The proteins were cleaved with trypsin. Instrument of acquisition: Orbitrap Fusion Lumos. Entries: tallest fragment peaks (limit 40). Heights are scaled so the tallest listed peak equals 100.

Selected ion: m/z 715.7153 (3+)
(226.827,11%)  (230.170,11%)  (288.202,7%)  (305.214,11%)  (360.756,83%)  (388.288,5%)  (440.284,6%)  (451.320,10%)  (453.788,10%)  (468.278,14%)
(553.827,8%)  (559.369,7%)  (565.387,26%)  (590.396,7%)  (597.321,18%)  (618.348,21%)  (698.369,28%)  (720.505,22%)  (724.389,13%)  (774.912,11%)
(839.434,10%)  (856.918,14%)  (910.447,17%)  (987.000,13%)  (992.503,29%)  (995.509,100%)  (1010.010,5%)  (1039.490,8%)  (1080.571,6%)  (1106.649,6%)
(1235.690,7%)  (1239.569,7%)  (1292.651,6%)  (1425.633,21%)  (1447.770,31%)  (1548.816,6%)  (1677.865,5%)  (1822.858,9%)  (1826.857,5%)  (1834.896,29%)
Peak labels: 451.320 y(1) +K[TMTpro]; 720.505 y(3) +IR; 360.756 y(3)^2; 453.788 y(5)^2 +AD; 1106.649 y(7) +AE; 553.827 y(7)^2; 1235.690 y(8) +E; 618.348 y(8)^2; 1447.770 y(10) +PD; 724.389 y(10)^2; 1548.816 y(11) +T; 774.912 y(11)^2; 1677.865 y(12) +E; 839.434 y(12)^2; 468.278 b(1) +[TMTpro]-Y; 597.321 b(2) +E; 698.369 b(3) +T; 910.447 b(5) +PD; 1039.490 b(6) +E; 1239.569 b(8) +AE; 1425.633 b(10) +AD; 590.396 y(2)-17; 440.284 a(1); 305.214 tag ion
Hits: {"[TMTpro]-YETPDEAEADIRK[TMTpro]": "99%"}
PTMs: a TMTpro tag on the N-terminus and a TMTpro tag on K13; Formula: C81[13C]14H151N19[15N]4O32; Calculated mass: 2144.1247 Da; Intensity explained: 57%; Cleavages seen: 8 of 12; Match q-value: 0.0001; Measured neutral mass: 2144.124 Da; Order taken from the database: P4-D5, A7-E8, A9-D10, I11-R12